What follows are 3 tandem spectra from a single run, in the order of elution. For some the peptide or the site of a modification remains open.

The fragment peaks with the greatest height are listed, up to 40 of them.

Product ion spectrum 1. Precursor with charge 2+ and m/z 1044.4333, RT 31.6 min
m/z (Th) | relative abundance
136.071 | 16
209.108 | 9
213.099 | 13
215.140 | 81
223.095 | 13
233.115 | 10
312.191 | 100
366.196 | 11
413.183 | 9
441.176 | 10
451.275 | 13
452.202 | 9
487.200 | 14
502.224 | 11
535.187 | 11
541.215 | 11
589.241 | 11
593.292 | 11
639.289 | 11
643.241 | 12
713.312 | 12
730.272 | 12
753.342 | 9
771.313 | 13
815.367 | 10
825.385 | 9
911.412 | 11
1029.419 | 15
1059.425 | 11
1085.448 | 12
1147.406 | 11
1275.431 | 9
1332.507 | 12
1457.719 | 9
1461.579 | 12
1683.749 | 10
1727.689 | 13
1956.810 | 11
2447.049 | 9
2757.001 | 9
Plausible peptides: {"KPEDWDEEMDGEWEPPV": 0.90}
Assignments:
y2	215.140
y3	312.191
b8	1029.419
b11	1332.507
b5-NH3	639.289
internal WEP	413.183
internal PEDWD	643.241

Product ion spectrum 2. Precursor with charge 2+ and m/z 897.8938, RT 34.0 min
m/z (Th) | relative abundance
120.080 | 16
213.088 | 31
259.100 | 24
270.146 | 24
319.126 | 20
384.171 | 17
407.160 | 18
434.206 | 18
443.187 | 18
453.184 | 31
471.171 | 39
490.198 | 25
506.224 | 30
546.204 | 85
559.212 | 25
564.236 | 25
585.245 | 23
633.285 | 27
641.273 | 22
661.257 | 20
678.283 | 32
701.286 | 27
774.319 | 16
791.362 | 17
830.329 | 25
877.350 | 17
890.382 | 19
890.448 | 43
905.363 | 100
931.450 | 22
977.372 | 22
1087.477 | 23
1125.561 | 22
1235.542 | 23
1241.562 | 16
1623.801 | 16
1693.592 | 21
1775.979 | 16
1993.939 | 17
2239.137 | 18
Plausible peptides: {"VGDYENVIPDFPEDEG": 0.80}
Assignments:
y5	546.204
y8	905.363
b5	564.236
b6	678.283
b6-NH3	661.257
internal PEDE	471.171
internal YENV	506.224
Imm-F	120.080

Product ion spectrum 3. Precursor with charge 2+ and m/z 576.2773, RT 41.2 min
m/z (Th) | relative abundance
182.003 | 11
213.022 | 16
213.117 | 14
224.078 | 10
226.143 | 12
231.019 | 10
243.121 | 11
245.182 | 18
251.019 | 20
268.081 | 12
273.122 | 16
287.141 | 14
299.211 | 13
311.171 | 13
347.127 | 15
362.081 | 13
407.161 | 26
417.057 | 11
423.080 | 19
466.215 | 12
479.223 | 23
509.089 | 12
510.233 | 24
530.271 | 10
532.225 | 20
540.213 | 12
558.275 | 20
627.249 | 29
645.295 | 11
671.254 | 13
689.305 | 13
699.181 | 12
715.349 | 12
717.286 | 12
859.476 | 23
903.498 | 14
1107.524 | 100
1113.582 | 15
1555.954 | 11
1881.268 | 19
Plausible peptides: unknown

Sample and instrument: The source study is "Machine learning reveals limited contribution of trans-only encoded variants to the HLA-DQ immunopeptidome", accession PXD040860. Material from Homo sapiens was analysed. Recorded for this sample: run type: fraction series; strain: IHW09031; material: HLA-homozygous B lymphoblastoid cells; medium: RPMI with 15% fetal bovine serum and sodium pyruvate; extract: HLA-DQ-bound peptides (SPVL3 antibody affinity eluate); fraction: RP-HPLC fraction 23. Note that the peptides were measured with no protease digestion. Instrument of acquisition: TripleTOF 5600.